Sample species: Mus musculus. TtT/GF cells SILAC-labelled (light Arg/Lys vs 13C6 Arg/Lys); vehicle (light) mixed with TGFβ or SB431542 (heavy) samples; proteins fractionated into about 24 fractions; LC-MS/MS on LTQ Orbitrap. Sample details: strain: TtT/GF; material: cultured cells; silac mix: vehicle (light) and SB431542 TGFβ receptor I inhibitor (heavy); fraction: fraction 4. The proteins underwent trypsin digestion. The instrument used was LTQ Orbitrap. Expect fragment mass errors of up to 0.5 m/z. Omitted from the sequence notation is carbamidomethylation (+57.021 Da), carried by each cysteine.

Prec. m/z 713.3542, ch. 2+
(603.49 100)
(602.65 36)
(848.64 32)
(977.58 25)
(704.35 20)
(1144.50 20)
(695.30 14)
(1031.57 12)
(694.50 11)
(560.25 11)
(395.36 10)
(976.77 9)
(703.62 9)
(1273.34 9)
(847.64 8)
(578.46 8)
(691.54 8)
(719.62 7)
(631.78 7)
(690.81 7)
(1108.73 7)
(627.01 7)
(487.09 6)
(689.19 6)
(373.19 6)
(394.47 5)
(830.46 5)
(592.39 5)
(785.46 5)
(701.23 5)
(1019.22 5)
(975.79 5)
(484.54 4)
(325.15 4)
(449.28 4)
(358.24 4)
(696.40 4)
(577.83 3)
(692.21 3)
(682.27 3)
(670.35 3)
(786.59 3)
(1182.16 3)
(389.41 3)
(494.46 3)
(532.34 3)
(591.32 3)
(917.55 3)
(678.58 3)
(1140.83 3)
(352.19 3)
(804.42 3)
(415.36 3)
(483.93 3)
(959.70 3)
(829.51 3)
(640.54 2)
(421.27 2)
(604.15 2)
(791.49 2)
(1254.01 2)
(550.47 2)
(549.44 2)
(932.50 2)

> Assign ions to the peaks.
395.36 → y3
494.46 → y4
719.62 → y6
848.64 → y7
977.58 → y8
1108.73 → y9
603.49 → y10²⁺
449.28 → b4
578.46 → b5
804.42 → b7
932.50 → b8
1031.57 → b9
1144.50 → b10
959.70 → y8-H2O
560.25 → b5-H2O
421.27 → a4
550.47 → a5
704.35 → precursor-H2O²⁺

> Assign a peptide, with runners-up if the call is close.
  YGPMEEPQVIEK[Label:13C(6)] (confidence 99%)

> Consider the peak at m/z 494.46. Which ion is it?
m/z 494.46 is due to y4, that is, the last 4 residues (VIEK), charge 1+.

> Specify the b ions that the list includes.
b4, b5, b7, b8, b9 and b10.

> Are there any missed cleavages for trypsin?
Zero missed sites.